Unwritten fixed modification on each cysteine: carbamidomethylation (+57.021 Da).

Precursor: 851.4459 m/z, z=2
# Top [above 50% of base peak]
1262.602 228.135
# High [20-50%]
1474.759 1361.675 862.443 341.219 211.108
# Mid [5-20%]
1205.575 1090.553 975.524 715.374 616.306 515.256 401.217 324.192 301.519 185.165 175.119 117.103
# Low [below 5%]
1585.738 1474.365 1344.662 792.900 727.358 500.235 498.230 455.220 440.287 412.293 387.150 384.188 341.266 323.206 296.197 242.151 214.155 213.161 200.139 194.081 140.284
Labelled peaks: {"175.119": "y1", "401.217": "y3", "515.256": "y4", "616.306": "y5", "715.374": "y6", "862.443": "y7", "975.524": "y8", "1090.553": "y9", "1205.575": "y10", "1262.602": "y11", "1361.675": "y12", "1474.759": "y13", "228.135": "b2", "341.219": "b3", "440.287": "b4", "727.358": "b7", "384.188": "y3-NH3", "498.230": "y4-NH3", "792.900": "y14-H2O 2+", "211.108": "b2-NH3", "323.206": "b3-H2O", "324.192": "b3-NH3", "200.139": "a2", "412.293": "a4", "185.165": "IV-CO internal", "213.161": "IV internal", "214.155": "QI-CO internal", "242.151": "QI internal", "387.150": "VGDD internal"}
First choice: VQIVGDDLFVTNPER (confidence 50%) / VQLVGDDLFVTNPER (confidence 50%)

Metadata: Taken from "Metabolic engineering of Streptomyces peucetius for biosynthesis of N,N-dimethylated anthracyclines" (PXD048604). The biological source of the sample is Streptomyces peucetius subsp. caesius. Proteolytic enzyme: trypsin. The spectra come from Q Exactive HF, and fragmentation was by HCD.